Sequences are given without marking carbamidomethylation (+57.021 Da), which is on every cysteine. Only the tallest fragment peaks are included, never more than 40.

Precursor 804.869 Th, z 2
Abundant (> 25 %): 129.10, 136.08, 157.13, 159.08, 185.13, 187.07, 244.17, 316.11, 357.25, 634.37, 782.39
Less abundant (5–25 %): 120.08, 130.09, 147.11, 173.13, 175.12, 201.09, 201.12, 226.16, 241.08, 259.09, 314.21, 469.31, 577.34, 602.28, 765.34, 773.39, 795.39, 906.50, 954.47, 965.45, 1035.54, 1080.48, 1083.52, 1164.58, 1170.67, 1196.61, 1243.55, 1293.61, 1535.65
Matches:
  DAEEEESELGYIPK	confident
Modified residues: none
Formula: C69H105N15O29
Theoretical neutral mass: 1607.7203 Da
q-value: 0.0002
Organism: Homo sapiens
Matched peaks: y1 147.11, y2 244.17, y3 357.25, y5 577.34, y8 906.50, y9 1035.54, y10 1164.58, y11 1293.61, b2 187.07, b3 316.11, y1-H2O 129.10, y1-NH3 130.09, y2-H2O 226.16, a2 159.08, int. AE 201.09, int. EE-H2O 241.08, int. EE 259.09, imm. Y 136.08

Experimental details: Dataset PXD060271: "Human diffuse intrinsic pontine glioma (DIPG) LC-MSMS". The sample was prepared from Homo sapiens. The study examines how H3.3K27M oncohistones drive CREB5/ID1 expression to sustain stem-like states in diffuse intrinsic pontine glioma (DIPG) cells, and how CREB5 works with the chromatin remodeler BRG1. This dataset is an anti-Flag immunoprecipitation mass spectrometry experiment in DIPG cells, comparing a Flag-tagged bait with an empty vector control. The sample: material: cells; extract: anti-Flag immunoprecipitation. Enzyme: trypsin. The spectra come from Q Exactive HF, and fragmentation was by HCD.